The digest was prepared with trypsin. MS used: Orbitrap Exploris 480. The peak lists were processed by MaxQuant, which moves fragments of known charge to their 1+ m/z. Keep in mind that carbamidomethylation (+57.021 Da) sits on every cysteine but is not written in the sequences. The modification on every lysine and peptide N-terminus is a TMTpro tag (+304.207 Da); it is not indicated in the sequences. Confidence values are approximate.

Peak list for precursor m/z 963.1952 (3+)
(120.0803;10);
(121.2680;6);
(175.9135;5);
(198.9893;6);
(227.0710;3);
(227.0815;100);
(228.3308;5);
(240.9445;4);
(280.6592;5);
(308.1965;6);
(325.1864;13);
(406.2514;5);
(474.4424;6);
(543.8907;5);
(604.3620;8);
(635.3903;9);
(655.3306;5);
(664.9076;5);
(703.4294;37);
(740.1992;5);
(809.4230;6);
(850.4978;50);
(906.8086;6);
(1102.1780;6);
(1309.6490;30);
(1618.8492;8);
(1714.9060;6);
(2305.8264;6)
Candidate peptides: {"DAIVFPLNPPPIPELGNATGFTFR": 0.60}
Fragment matches:
- 120.0803: imm F
- 308.1965: int PPI
- 325.1864: int PLN
- 604.3620: b3
- 655.3306: y12^2
- 703.4294: b4
- 850.4978: b5
- 1309.6490: y12